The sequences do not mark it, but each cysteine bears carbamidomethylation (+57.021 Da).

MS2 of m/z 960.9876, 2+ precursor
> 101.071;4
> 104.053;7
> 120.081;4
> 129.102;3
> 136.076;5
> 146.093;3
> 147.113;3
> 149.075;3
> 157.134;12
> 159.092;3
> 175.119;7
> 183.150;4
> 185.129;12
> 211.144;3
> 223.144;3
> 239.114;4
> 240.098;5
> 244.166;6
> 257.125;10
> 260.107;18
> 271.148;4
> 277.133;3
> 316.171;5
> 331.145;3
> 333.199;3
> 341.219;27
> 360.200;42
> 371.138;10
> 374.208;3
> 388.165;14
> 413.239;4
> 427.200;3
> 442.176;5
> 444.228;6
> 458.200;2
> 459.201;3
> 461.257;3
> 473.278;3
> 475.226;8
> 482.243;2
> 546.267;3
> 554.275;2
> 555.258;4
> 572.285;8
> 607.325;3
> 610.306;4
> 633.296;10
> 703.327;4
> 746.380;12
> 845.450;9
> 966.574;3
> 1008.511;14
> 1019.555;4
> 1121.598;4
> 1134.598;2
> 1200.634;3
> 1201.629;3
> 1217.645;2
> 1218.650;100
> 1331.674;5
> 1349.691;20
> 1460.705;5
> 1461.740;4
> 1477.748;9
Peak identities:
imm Q: 101.07
imm M: 104.05
imm Y: 136.08
a2: 157.13
y1: 175.12
PI-CO internal: 183.15
b2: 185.13
PI internal: 211.14
QQ internal: 257.13
MQ internal: 260.11
b3: 316.17
y3: 360.20
PIY internal: 374.21
MQQ internal: 388.17
b4-NH3: 427.20
b4: 444.23
y4-NH3: 458.20
PIYV internal: 473.28
y4: 475.23
y5: 546.27
b5-H2O: 554.28
b5-NH3: 555.26
b5: 572.29
y6: 633.30
b6: 703.33
y7: 746.38
y8: 845.45
y9: 1008.51
y10: 1121.60
y11-H2O: 1200.63
y11-NH3: 1201.63
y11: 1218.65
y12-H2O: 1331.67
y12: 1349.69
y13: 1477.75
Proposed sequence: ALMQQMPIYVLSAN(deam)GQR (prob. 99%)
Modified residues: deamidation on N14 | Calculated mass: 1919.9597 Da | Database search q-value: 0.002 | Protein: Serine/threonine kinase YeaG (VC_1872, Q9KQX5)

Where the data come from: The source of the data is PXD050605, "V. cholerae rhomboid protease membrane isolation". The sample material stems from Vibrio cholerae O1 biovar El Tor str. N16961. Recorded for this sample: strain: N16961; material: membrane fraction; fraction: gel band 10. The enzyme used for digestion was trypsin. Mass spectrometer: Orbitrap Fusion Lumos.